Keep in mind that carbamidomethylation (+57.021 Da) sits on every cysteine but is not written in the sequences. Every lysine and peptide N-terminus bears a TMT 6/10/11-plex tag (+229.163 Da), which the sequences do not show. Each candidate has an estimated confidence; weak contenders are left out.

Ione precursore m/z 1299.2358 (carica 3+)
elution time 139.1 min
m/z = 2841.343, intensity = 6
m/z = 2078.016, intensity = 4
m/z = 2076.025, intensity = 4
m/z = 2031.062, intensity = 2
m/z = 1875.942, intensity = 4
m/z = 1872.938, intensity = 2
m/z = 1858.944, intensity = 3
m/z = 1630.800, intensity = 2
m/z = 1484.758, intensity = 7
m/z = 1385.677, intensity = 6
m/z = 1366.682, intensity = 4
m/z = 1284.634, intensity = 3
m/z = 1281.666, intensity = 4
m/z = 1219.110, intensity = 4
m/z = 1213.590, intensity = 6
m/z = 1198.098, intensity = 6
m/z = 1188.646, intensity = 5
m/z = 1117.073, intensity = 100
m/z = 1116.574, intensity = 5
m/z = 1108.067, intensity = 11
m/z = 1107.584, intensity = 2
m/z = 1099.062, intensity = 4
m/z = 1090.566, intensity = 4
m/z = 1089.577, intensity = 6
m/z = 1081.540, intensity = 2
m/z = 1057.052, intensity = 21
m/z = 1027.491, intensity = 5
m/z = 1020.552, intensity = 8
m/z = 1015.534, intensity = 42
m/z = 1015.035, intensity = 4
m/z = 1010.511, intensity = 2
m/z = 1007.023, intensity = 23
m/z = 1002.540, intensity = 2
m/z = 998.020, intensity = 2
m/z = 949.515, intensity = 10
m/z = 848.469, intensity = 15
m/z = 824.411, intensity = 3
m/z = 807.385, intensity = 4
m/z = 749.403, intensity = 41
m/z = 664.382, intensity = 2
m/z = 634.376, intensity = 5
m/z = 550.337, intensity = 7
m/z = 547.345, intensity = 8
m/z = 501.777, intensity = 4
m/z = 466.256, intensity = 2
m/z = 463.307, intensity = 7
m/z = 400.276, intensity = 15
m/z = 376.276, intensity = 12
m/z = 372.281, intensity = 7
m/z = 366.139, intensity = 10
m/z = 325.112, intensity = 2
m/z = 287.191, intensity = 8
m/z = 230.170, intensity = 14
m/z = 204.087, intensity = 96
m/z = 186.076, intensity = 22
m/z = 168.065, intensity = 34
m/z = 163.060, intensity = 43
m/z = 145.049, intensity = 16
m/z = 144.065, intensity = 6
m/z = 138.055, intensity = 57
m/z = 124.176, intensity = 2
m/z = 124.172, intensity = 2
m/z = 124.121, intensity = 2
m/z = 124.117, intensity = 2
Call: GIFSDVTASVCN[+1864.6342]SSK at M+1 - 90%
Modified residues: an N-glycan of composition HexNAc2Hex9 on N12
Elemental formula: C151[13C]8H262N22[15N]2O84S
Matched intensity: 73%
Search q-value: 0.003
Interpreted peaks:
138.055,HexNAc fragment
144.065,HexNAc fragment
168.065,HexNAc-2H2O
186.076,HexNAc-H2O
204.087,HexNAc
230.170,whole tag
287.191,b1
366.139,HexHexNAc
372.281,a2
376.276,y1
400.276,b2
463.307,y2
547.345,b3
550.337,y3
634.376,b4
664.382,y4
749.403,b5
807.385,y5-NH3
824.411,y5
848.469,b6
949.515,b7
1002.540,b8-H2O
1010.511,y7
1015.534,Y0(2+)
1020.552,b8
1081.540,y8
1089.577,b9-H2O
1107.584,b9
1117.073,Y1(2+)
1188.646,b10-H2O
1281.666,y10
1366.682,b11
1630.800,y13

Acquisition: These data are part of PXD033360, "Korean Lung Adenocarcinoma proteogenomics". Derived from Homo sapiens. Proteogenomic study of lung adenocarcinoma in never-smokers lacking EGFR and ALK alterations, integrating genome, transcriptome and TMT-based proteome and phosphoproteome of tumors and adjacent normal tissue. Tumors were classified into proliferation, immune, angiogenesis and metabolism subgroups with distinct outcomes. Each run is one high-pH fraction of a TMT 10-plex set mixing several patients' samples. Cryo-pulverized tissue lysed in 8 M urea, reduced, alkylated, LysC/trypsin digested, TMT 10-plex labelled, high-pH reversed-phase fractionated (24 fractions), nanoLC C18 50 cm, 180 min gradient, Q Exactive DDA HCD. The digest was prepared with trypsin. Instrument = Q Exactive; fragmentation = HCD.